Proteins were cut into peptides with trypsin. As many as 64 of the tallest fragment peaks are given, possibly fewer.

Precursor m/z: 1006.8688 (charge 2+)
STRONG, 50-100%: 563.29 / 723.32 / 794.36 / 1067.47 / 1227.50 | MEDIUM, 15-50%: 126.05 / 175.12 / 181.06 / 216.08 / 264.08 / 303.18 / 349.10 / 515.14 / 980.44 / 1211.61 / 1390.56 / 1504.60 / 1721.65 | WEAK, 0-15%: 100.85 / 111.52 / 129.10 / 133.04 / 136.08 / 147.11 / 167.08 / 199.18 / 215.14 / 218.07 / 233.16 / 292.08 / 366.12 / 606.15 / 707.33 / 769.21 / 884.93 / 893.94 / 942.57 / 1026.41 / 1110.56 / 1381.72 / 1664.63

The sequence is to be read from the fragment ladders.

The precursor ion at m/z 1006.8688 carries charge 2+, so its neutral mass is 2011.723 Da.

y series, read from the C-terminus, beginning at water plus a proton (19.018):
y1 175.12: +156.10 = R
y? 303.18: +128.06 = a mass that would fit Q, or A + G
y? 563.29: +260.11 = a mass that would fit L/I + M(+15.99), or P + Y
y? 723.32: +160.03 = C(+57.02)
y? 794.36: +71.04 = A
y? 980.44: +186.08 = W
y? 1067.47: +87.03 = S
y? 1227.50: +160.03 = C(+57.02)
y? 1390.56: +163.06 = Y
y? 1504.60: +114.04 = N
y? 1664.63: +160.03 = C(+57.02)
y? 1721.65: +57.02 = G
MH+ - last y ion: 291.08 = a mass that would fit C(+57.02) + M

We read the b series from the N-terminus, starting from a proton (1.007):
b2 292.08: +291.07 = a mass that would fit C(+57.02) + M
b3 349.10: +57.02 = G

The steps fix {291.07}GC(cam)NYC(cam)SWAC(cam){260.11}{128.06}R, where a mass stands for residues that they leave open.

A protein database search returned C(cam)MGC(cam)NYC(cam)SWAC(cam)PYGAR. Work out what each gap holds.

Gap 291.07 -> C(cam)M (291.071)
Gap 260.11 -> PY (260.116)
Gap 128.06 -> GA (128.059)
The whole peptide comes to 2011.726 Da, against 2011.723 measured.

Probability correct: 0.99
Peak identities:
133.04	a(1)
136.08	Imm-Y
175.12	y(1)
264.08	a(2)
292.08	b(2)
303.18	y(3)
349.10	b(3)
563.29	y(5)
606.15	b(5)-17
723.32	y(6)
769.21	b(6)-17
794.36	y(7)
980.44	y(8)
1067.47	y(9)
1227.50	y(10)
1390.56	y(11)
1504.60	y(12)
1664.63	y(13)
1721.65	y(14)